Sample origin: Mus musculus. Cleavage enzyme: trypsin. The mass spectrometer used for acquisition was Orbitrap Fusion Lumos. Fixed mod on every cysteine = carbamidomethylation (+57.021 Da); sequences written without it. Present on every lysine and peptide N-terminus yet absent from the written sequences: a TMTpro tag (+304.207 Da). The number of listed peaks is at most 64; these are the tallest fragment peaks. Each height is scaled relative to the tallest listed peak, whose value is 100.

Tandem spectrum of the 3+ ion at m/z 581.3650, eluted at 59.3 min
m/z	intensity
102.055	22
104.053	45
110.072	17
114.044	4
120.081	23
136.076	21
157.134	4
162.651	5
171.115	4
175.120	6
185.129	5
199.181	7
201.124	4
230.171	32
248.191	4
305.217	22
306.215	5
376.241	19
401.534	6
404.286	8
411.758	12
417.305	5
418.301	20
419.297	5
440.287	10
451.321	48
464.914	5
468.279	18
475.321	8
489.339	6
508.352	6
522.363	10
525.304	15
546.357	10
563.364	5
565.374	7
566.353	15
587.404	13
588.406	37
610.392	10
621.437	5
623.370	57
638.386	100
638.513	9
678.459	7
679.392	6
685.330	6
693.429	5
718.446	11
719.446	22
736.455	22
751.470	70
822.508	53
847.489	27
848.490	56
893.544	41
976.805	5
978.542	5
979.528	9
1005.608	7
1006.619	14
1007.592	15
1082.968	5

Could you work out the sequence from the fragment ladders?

The precursor ion at m/z 581.3650 carries charge 3+, so its neutral mass is 1741.073 Da.

y ions, from the C-terminus, starting at water plus a proton (19.018):
y1 451.321: +432.303 = K(+304.21)
y2 566.353: +115.032 = D
y3 623.370: +57.017 = G
y4 736.455: +113.085 = L/I
What is left from the last y ion to MH+: 1005.63 = a stretch of undetermined residues

b ions in order from the N-terminus, measured from a proton (1.007):
b1 468.279: +467.272 = Y with the terminal +304.21
b2 525.304: +57.025 = G
b3 638.386: +113.082 = L/I
b4 751.470: +113.084 = L/I
b5 822.508: +71.038 = A
b6 893.544: +71.036 = A

Across the two ladders, b 893.544 to the complement of y 736.455: 113.09 = L/I

matched_peptide = YGLLAAILGDK; calculated_mass = 1741.064 Da. Telling L from I takes more than these masses.

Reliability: 99%
Labelled peaks: imm(Y) (136.076); internal-LA-CO (157.134); internal-GL (171.115); internal-LA (185.129); tag ion (305.217); a1 (440.287); y1 (451.321); b1 (468.279); b2 (525.304); y2 (566.353); a3 (610.392); y3 (623.370); b3 (638.386); y4-H2O (718.446); y4 (736.455); b4 (751.470); b5 (822.508); b6 (893.544)